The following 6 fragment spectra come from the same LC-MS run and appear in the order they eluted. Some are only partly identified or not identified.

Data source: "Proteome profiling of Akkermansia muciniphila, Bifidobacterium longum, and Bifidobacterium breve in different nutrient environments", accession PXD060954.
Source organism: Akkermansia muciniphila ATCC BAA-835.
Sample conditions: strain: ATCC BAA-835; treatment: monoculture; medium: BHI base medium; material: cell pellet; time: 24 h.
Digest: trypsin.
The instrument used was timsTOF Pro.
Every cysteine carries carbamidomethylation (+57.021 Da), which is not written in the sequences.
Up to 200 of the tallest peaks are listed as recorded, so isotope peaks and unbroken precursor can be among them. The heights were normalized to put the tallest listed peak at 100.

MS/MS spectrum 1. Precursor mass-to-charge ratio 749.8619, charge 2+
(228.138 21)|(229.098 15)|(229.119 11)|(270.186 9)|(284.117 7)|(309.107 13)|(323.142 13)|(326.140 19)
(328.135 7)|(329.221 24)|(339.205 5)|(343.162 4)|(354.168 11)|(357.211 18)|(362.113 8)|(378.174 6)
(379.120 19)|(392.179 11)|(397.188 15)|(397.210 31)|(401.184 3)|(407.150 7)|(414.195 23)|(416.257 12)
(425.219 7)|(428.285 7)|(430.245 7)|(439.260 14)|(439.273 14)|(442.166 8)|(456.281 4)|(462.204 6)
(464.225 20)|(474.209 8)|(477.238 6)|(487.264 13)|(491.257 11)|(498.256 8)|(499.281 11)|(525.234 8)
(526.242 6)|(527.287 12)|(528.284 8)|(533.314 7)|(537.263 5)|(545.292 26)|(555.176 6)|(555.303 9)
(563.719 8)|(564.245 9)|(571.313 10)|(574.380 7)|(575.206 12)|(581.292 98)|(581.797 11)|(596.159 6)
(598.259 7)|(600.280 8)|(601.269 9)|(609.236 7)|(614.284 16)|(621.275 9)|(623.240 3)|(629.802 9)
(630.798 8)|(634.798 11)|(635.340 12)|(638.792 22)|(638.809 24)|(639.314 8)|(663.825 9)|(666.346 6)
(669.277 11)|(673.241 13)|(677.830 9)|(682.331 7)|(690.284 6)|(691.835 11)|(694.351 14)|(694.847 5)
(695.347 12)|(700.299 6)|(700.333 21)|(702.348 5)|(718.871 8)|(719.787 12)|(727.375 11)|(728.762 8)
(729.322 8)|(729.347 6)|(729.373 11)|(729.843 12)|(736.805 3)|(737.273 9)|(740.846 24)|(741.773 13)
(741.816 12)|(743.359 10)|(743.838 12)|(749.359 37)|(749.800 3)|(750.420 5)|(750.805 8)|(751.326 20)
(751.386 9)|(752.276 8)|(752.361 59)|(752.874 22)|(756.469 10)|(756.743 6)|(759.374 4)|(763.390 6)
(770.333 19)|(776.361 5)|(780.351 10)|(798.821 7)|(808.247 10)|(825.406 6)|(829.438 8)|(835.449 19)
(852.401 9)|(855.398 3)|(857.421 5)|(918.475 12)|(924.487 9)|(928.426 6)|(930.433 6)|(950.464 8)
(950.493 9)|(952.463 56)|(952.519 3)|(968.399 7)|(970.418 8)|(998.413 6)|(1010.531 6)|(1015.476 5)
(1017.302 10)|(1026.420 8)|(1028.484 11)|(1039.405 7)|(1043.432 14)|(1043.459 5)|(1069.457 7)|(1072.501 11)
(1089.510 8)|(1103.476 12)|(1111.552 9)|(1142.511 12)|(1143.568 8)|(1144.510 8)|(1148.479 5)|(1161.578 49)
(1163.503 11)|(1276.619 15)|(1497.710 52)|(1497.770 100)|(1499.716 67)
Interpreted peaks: 339.21 (b4-18), 357.21 (b4), 428.29 (a5), 456.28 (b5), 571.31 (b6), 598.26 (y4), 729.37 (b8), 740.85 (parent-18^2), 770.33 (y6), 928.43 (y8), 1026.42 (y9-17), 1043.43 (y9), 1142.51 (y10)
Proposed sequence: SVGIVDGTATM(+15.99)FER
Match confidence: 65%

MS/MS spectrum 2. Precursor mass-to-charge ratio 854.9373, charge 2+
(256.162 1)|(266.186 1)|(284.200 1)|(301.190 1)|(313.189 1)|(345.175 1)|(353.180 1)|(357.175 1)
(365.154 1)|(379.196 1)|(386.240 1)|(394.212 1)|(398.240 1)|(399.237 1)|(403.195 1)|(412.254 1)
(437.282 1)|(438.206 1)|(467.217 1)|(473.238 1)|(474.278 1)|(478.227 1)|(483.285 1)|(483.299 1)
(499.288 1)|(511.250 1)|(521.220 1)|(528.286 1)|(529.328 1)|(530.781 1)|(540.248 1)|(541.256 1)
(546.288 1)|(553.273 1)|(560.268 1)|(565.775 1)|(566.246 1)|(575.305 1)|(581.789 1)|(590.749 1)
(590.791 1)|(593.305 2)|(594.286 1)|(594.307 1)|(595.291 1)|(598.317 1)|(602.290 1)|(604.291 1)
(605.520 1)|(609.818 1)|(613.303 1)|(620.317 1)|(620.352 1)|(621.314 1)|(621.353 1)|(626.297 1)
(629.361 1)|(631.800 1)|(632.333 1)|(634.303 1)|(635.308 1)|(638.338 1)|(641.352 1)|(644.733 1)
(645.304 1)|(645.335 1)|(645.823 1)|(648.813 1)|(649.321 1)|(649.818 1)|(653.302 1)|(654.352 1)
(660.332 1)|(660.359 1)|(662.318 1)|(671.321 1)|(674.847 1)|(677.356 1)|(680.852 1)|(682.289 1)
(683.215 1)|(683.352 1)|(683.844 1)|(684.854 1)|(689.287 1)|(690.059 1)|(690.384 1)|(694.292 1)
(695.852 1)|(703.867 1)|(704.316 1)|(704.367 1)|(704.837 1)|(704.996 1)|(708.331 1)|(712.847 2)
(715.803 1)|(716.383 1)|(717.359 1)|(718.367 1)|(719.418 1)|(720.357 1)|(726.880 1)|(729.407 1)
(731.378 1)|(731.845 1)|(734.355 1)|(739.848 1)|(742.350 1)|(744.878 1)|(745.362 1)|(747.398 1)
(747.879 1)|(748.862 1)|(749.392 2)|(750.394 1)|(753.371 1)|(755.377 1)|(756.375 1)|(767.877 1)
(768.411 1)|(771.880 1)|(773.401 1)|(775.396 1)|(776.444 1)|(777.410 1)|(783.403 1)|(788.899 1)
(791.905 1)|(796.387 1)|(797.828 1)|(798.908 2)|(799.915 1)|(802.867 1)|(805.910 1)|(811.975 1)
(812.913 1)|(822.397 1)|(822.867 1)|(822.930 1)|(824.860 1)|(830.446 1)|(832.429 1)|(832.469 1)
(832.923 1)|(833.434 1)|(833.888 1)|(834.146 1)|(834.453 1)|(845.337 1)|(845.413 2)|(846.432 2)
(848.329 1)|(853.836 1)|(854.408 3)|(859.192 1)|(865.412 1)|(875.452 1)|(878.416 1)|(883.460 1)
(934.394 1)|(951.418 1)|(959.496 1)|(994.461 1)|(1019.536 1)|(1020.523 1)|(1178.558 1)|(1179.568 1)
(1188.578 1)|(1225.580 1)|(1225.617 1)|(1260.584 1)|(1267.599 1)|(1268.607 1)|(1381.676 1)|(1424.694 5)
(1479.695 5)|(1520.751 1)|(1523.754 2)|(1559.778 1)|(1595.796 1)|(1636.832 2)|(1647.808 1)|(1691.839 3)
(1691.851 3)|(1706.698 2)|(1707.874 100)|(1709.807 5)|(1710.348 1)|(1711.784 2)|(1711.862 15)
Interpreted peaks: 266.19 (b3-18), 284.20 (b3), 412.25 (b4), 474.28 (y3), 483.29 (b5), 553.27 (b10^2), 604.29 (y9-18^2), 613.30 (y9^2), 620.35 (b6), 621.35 (b6 isotope), 648.81 (y10^2), 712.85 (y11^2), 717.36 (y5), 718.37 (y5 isotope), 731.38 (b7-18), 749.39 (b7), 750.39 (b7 isotope), 753.37 (y12-18^2), 830.45 (y6), 959.50 (y7), 1225.58 (y9), 1424.69 (y11), 1523.75 (y12), 1636.83 (y13), 1707.87 (parent)
Proposed sequence: ALVQAHEELNEWIR with an M+1 precursor
Match confidence: 75%

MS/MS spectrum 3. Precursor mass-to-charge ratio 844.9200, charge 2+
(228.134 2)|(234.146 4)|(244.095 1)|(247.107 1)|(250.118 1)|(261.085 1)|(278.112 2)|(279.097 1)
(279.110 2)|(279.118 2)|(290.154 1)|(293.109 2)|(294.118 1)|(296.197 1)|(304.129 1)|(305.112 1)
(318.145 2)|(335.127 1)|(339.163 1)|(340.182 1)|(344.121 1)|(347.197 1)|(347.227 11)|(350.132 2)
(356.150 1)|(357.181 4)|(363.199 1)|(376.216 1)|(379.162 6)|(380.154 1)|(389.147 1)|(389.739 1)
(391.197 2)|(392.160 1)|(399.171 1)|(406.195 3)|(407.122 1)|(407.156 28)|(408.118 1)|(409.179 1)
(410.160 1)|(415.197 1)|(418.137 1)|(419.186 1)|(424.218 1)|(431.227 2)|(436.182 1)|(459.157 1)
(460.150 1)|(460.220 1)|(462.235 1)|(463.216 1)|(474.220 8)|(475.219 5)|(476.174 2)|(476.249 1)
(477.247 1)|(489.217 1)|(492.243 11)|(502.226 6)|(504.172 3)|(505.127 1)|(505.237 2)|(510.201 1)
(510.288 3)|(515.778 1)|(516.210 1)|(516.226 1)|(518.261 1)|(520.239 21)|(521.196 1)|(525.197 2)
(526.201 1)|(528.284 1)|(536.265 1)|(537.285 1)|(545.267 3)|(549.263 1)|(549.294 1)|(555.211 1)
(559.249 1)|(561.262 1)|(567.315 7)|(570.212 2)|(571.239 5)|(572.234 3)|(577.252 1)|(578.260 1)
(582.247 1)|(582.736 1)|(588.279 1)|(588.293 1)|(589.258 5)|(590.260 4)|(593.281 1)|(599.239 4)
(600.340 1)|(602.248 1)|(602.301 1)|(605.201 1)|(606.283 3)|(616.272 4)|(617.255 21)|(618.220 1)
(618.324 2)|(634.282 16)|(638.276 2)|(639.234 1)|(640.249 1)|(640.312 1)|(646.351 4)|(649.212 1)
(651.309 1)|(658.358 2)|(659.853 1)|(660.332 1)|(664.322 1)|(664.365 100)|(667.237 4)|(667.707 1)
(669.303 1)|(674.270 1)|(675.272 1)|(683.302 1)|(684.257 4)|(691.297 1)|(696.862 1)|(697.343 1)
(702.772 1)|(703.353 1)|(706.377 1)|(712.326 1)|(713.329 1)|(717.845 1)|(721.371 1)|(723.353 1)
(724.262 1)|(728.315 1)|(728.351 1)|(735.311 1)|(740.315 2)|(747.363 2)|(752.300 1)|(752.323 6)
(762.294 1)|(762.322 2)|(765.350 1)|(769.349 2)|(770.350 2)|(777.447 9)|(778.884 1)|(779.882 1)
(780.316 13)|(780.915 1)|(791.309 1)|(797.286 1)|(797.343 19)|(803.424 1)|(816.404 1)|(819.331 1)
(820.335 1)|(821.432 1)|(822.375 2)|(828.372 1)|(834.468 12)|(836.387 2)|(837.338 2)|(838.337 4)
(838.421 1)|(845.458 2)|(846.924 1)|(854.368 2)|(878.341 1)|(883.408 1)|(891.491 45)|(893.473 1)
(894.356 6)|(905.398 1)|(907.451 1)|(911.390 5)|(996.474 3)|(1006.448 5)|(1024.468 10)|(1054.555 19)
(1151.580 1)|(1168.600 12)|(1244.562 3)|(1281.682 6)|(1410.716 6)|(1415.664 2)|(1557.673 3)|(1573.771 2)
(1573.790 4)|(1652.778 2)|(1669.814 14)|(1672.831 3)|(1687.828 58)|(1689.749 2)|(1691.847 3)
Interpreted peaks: 228.13 (internal LN), 234.15 (y2), 250.12 (a3), 278.11 (b3), 318.15 (internal PGY), 347.23 (y3), 350.13 (internal GYE), 379.16 (a4), 389.15 (b4-18), 391.20 (internal LNY), 406.20 (internal YEL), 407.16 (b4), 431.23 (internal LPGY), 463.22 (internal GYEL), 492.24 (a5), 502.23 (b5-18), 510.29 (y4), 518.26 (internal PGYLS), 520.24 (b5), 549.29 (y5-18), 567.32 (y5), 606.28 (a6), 616.27 (b6-18), 617.26 (b6-17), 634.28 (b6), 646.35 (y6-18), 664.37 (y6), 696.86 (y13-18^2), 697.34 (y13-17^2), 769.35 (a7), 770.35 (a7 isotope), 777.45 (y7), 778.88 (y14-17^2), 780.32 (b7-17), 797.34 (b7), 834.47 (y8), 837.34 (b8-17), 838.34 (b8-17 isotope), 854.37 (b8), 891.49 (y9), 894.36 (b9-17), 911.39 (b9), 996.47 (a10), 1006.45 (b10-18), 1024.47 (b10), 1054.56 (y10), 1151.58 (y11-17), 1168.60 (y11), 1281.68 (y12), 1410.72 (y13), 1573.79 (y14), 1687.83 (parent)
Proposed sequence: GGYELNYGGLPGYLSK with an M+1 precursor
Match confidence: 99%
Cleavages seen: 13 of 15

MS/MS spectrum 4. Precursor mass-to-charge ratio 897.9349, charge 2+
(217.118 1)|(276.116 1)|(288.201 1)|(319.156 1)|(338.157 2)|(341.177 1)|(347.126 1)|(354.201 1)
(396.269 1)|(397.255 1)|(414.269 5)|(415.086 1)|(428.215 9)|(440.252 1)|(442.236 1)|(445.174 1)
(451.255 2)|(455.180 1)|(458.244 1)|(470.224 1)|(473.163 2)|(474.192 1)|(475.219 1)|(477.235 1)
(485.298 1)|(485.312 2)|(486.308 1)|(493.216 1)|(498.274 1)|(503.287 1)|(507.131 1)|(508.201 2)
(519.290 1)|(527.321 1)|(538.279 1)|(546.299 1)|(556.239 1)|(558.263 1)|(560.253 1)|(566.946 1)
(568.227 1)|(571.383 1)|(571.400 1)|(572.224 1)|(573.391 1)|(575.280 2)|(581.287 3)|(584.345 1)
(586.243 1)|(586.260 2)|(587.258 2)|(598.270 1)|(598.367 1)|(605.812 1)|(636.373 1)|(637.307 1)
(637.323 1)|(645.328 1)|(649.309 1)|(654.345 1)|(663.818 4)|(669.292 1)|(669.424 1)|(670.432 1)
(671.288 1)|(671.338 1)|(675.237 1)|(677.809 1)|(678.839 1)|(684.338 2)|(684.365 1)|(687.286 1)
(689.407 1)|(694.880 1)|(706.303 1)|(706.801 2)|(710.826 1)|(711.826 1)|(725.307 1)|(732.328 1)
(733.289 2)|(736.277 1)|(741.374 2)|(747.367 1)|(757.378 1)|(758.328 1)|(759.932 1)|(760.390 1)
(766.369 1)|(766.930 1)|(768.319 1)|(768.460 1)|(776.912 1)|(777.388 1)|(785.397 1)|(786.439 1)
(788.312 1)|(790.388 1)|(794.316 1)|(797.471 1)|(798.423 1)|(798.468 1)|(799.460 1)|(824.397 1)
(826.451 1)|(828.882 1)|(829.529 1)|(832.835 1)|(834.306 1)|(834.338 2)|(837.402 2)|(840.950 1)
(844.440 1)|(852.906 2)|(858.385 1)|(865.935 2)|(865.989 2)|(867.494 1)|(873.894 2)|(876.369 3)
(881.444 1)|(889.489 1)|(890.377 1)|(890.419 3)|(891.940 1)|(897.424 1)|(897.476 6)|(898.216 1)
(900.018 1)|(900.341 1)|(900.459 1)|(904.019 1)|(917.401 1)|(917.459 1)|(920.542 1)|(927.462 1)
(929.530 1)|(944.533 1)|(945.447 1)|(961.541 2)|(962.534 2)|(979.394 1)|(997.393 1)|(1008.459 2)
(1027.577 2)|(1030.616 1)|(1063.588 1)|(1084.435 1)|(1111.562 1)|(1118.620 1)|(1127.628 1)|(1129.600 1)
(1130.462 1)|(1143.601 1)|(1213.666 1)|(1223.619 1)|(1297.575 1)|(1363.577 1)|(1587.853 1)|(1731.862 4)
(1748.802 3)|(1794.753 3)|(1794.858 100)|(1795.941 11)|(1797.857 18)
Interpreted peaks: 414.27 (y4), 445.17 (a4), 473.16 (b4), 485.31 (y5), 558.26 (a5), 586.26 (b5), 669.29 (b6-64), 669.42 (y7), 670.43 (y7 isotope), 733.29 (b6), 834.34 (b7), 865.94 (parent-64^2), 961.54 (y9), 979.39 (b8-18), 997.39 (b8), 1363.58 (b12-18), 1794.86 (parent)
Proposed sequence: PEDMLM(+15.99)TYEALAPLGK
Match confidence: 85%
Cleavages seen: 8 of 15

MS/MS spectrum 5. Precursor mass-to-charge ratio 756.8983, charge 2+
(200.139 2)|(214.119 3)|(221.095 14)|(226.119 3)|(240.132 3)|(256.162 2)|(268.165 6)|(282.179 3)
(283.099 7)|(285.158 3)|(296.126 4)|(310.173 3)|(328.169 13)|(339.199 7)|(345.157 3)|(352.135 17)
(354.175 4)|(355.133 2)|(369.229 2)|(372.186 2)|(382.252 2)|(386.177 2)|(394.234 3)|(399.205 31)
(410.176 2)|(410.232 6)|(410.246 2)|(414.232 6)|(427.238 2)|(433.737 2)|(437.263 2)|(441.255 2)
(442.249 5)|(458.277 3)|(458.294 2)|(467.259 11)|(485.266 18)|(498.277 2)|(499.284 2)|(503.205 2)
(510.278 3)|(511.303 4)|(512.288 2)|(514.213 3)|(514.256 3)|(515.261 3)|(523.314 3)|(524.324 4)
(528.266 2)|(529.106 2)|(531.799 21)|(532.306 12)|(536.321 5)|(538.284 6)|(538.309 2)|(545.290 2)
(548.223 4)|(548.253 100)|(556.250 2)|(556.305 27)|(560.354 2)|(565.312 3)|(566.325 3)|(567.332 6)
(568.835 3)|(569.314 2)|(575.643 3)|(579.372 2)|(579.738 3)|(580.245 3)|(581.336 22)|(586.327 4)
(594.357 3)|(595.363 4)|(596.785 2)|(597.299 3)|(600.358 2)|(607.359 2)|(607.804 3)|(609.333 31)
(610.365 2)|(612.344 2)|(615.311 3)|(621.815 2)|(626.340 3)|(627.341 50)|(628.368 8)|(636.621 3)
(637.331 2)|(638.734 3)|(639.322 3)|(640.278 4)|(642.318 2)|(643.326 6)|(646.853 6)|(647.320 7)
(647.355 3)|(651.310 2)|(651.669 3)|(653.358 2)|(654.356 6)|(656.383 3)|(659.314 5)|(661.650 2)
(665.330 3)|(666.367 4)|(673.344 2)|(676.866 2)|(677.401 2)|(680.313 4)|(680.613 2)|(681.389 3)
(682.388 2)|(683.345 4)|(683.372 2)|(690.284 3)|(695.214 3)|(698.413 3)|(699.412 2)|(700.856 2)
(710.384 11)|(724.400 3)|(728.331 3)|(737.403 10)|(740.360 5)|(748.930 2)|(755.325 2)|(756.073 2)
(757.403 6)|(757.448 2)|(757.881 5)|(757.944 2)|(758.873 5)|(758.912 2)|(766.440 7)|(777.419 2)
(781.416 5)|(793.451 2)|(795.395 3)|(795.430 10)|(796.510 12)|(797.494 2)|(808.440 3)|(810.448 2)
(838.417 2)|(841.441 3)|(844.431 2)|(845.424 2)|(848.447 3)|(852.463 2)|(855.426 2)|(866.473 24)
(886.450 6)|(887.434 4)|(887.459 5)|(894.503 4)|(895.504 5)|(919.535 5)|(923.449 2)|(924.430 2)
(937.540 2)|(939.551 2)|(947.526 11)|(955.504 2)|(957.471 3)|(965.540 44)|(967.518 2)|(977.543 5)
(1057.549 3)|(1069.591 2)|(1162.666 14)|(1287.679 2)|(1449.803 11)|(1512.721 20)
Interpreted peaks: 214.12 (internal AAA), 221.10 (y2), 240.13 (internal AAP), 256.16 (b3), 268.17 (internal AVP), 328.17 (internal PVM), 339.20 (b4-18), 352.14 (y3), 399.21 (internal PVMA), 414.23 (b5), 427.24 (internal VPVM), 467.26 (b6-18), 485.27 (b6), 548.25 (y5), 556.31 (b7), 609.33 (b8-18), 627.34 (b8), 647.32 (y6), 724.40 (b9), 777.42 (b10-18), 795.43 (b10), 848.45 (b11-18), 866.47 (b11), 886.45 (y9), 887.46 (y9 isotope), 937.54 (a12), 947.53 (b12-18), 957.47 (y10), 965.54 (b12)
Proposed sequence: ALATGAAAPAAVPVMAM
Match confidence: 99%
Cleavages seen: 11 of 16

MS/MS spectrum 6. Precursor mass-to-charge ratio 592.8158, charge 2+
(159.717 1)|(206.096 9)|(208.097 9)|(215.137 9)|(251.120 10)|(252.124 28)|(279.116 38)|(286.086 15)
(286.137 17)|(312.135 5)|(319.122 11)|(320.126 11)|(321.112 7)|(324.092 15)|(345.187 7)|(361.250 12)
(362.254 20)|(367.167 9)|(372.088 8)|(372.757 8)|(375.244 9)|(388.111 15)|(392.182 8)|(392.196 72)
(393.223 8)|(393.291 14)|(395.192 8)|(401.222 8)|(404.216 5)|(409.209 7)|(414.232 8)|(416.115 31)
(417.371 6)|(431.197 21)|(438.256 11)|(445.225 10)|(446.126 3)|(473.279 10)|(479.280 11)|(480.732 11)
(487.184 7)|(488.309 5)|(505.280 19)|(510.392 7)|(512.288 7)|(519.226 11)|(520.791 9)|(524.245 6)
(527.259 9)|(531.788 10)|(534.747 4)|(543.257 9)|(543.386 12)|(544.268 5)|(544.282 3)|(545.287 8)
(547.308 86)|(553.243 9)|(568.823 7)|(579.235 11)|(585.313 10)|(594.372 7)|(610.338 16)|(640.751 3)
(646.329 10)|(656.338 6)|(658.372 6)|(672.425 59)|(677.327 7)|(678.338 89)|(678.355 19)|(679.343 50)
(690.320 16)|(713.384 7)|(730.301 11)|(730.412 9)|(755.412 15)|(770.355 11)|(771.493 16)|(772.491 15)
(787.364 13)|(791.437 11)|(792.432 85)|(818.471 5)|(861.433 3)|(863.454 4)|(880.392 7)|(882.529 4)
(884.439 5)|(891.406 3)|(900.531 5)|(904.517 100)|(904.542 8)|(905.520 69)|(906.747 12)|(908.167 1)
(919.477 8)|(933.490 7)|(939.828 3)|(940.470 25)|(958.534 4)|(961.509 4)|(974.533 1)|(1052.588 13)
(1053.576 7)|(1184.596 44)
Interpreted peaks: 251.12 (a2), 279.12 (b2), 361.25 (y3), 392.20 (b3), 431.20 (internal LMGE), 505.28 (b4), 547.31 (y5), 678.36 (y6), 791.44 (y7), 904.52 (y8), 905.52 (y8 isotope)
Proposed sequence: MFLLMGELTK with an M+2 precursor
Match confidence: 95%
Cleavages seen: 5 of 9